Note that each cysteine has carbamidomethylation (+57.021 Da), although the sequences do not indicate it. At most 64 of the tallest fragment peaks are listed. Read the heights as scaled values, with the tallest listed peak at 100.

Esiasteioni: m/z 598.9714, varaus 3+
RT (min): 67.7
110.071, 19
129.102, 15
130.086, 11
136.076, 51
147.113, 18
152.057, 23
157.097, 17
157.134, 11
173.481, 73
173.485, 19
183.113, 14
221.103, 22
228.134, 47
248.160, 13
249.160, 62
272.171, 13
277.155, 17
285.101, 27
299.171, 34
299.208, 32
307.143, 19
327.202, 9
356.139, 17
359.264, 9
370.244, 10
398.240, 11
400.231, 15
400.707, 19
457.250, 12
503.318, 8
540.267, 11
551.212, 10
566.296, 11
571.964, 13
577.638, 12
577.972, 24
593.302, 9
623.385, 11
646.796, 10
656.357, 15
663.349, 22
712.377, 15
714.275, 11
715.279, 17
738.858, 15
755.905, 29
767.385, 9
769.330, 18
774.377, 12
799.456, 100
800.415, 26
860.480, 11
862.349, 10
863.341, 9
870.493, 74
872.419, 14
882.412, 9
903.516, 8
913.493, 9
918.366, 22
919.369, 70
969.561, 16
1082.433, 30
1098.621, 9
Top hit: M(+15.99)HAQN(+0.98)GILLHCLAATK
Estimated confidence: good
Mods: oxidation on M1 and deamidation on N5
Chemical formula: C76H127N23O23S2
Calculated mass: 1793.8917 Da
Mass error: +0.4 ppm
Intensity explained: 28%
Bonds covered: 11 of 15
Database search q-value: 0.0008
Precursor neutral mass: 1793.892 Da
Identified fragments: 755.91 (y(14)^2), 285.10 (b(2)), 800.42 (y(7)), 577.97 (precursor-64^3 isotope), 663.35 (y(6)), 221.10 (b(2)-64), 110.07 (imm. H), 400.71 (y(7)^2), 147.11 (y(1)), 769.33 (b(7)), 356.14 (b(3)), 656.36 (y(12)^2), 129.10 (y(1)-18), 738.86 (b(13)^2), 248.16 (y(2)), 577.64 (precursor-64^3), 774.38 (b(14)^2), 457.25 (y(8)^2), 130.09 (y(1)-17), 646.80 (b(11)^2), 913.49 (y(8)), 882.41 (b(8)), 503.32 (y(5))

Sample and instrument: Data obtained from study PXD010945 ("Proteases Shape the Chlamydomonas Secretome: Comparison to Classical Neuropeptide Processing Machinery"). The material is from Chlamydomonas reinhardtii. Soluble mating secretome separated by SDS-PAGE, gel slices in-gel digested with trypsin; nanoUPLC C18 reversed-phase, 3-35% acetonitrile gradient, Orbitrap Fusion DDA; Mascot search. Recorded for this sample: material: soluble secretome of mating gametes; extract: SDS-PAGE gel slice, tryptic digest. Proteins were digested with trypsin. Acquisition details: instrument Orbitrap Fusion, fragmentation HCD.